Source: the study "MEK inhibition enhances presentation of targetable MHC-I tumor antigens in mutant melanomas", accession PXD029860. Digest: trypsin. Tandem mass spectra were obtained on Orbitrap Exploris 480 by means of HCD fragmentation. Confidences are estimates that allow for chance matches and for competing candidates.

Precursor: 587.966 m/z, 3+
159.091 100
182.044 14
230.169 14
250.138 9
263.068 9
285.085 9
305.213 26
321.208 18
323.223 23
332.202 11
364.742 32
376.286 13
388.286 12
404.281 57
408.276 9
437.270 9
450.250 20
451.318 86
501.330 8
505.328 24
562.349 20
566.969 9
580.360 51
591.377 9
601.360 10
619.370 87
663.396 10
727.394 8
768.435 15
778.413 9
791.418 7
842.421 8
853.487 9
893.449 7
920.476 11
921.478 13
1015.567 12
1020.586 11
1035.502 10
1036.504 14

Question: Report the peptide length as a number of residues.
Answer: It has 9 residues.

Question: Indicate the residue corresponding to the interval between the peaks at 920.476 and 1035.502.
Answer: Gap: 115.026 | Match: aspartate (D) | Residue mass: 115.027

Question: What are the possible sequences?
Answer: [TMTpro]-VTNWDDM[Oxidation]EK[TMTpro]
Match probability: 90%

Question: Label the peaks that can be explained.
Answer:
451.318: y1
580.360: y2
727.394: y3
842.421: y4
404.281: b1
505.328: b2
619.370: b3
920.476: b5
1035.502: b6
562.349: y2-H2O
663.396: y3-CH4SO
893.449: y5-CH4SO
601.360: b3-H2O
376.286: a1
591.377: a3
263.068: internal DM[Oxidation]
159.091: immonium W
305.213: tag ion

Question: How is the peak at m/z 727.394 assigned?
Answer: At m/z 727.394 the ion is y3, which denotes the last 3 residues (MEK), charge 1+.